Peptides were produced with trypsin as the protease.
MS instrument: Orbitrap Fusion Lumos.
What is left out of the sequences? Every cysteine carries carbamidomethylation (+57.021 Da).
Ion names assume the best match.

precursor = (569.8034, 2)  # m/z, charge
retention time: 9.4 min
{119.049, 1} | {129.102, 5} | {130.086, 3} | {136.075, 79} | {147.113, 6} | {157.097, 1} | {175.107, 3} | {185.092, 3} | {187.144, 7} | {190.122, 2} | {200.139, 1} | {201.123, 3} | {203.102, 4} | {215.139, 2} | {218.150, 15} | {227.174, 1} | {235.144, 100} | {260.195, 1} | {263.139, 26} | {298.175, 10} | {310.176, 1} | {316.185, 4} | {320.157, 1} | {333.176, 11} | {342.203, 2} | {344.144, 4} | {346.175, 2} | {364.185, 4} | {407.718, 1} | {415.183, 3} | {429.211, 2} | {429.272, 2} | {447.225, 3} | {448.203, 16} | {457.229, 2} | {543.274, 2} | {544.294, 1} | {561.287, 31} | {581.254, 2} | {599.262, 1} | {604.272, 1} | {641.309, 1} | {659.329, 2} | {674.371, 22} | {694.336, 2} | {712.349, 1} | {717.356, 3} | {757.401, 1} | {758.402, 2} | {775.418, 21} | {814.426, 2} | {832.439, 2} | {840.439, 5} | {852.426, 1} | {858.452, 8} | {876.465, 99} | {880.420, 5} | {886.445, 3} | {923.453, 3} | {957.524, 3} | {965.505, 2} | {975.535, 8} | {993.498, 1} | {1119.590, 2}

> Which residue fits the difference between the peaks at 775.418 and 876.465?
The match is threonine (T): gap 101.047, residue mass 101.048.

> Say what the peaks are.
y1-H2O 129.102 | y1-NH3 130.086 | imm(Y) 136.075 | y1 147.113 | int. TT-CO 175.107 | int. TT-H2O 185.092 | int. TI-CO 187.144 | y2-H2O 200.139 | y2-NH3 201.123 | int. TT 203.102 | int. TI 215.139 | y2 218.150 | int. IL 227.174 | a2 235.144 | b2 263.139 | int. TTI-H2O 298.175 | int. TTI 316.185 | y3 333.176 | int. ILD 342.203 | int. LDD 344.144 | b3-H2O 346.175 | b3 364.185 | int. LDDA 415.183 | int. TTIL 429.272 | b4-H2O 447.225 | y4 448.203 | int. ILDD 457.229 | y5-H2O 543.274 | y5 561.287 | y6 674.371 | y7-H2O 757.401 | y7 775.418 | y8-H2O 858.452 | y8 876.465 | y9-H2O 957.524 | y9 975.535

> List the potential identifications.
YVTTILDDAK, confident

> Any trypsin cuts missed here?
No.

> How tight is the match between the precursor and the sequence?
From the calculated m/z, 569.8032, an error of +0.4 ppm follows.

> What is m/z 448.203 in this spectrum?
The peak at m/z 448.203 comes from y4, that is, the last 4 residues (DDAK), charge 1+.